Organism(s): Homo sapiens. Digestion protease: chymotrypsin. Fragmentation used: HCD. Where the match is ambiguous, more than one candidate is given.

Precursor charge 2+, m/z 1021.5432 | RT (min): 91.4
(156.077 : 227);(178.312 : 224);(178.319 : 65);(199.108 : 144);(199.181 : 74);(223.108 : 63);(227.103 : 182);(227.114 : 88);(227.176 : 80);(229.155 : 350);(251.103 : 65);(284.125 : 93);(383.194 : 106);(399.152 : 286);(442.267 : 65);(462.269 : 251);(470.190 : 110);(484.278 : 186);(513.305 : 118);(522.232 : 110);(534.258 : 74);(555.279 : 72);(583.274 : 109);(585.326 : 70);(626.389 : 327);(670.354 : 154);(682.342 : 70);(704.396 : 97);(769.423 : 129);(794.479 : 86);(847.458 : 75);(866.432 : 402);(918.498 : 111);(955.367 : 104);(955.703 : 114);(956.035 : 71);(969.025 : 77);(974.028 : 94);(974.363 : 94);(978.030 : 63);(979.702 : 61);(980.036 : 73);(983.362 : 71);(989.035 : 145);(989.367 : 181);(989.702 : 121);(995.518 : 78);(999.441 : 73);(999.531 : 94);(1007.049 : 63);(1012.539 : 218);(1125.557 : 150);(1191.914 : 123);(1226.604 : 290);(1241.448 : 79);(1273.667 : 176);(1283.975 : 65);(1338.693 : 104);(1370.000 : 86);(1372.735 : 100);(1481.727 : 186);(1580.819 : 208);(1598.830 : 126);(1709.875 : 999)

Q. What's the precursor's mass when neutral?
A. From (m/z − 1.00728) × 2 we get 2041.072 Da.

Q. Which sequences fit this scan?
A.
1. SRSLPEVPETIELEVRTS	confident

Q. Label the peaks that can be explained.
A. 462.27 y4 | 1012.54 p-H2O++ | 1580.82 b14 | 1273.67 y11 | 670.35 b6 | 769.42 b7 | 1598.83 y14 | 918.50 b16++ | 1338.69 b12 | 1372.74 y12 | 704.40 y6 | 227.11 b2-NH3 | 995.52 b9 | 969.03 b17++ | 847.46 y15-H2O++ | 978.03 y17++

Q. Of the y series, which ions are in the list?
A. y4, y6, y11, y12, y14 and y17.

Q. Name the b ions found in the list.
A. b6, b7, b9, b12, b14, b16 and b17.

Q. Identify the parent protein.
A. Basement membrane-specific heparan sulfate proteoglycan core protein (HSPG2, P98160), residues 4220 to 4237.

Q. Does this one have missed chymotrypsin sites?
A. 1 left uncut: after L13.